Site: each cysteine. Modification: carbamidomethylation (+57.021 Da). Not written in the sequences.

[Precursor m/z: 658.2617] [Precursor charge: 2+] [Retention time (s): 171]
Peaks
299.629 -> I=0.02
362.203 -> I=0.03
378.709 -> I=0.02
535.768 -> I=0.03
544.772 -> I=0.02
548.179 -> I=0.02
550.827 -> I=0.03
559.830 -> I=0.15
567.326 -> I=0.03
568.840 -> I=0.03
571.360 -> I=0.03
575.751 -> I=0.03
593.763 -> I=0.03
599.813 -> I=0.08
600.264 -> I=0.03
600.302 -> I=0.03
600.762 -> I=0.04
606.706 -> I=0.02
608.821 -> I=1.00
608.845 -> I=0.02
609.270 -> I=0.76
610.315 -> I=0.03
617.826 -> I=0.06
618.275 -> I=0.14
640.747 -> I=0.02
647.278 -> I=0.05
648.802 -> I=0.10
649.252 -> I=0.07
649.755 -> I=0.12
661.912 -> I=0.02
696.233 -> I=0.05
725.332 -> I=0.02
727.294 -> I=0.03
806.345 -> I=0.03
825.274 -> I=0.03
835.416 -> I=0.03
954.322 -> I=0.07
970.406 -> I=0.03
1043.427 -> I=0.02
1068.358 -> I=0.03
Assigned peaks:
299.63: b6-H3PO4++
362.20: y3
609.27: precursor-H3PO4++
649.25: precursor-H2O++
696.23: b6
727.29: b7-H3PO4
806.35: y7
825.27: b7
954.32: b8
1068.36: b9
ID: RADS[Phospho]GEEENTK, 99%
Mods: phosphorylation on S4
Elemental formula: C47H79N16O26P
Explained intensity: 33%
Bonds covered: 5 of 10
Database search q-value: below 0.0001
Protein's organism: Homo sapiens
Residues whose order the peaks leave open: R1-S4, G5-E6, T10-K11

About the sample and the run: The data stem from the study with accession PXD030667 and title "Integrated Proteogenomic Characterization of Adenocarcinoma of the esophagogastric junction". Organism of origin: Homo sapiens. Protease for the digest: trypsin. Spectra from autoflex.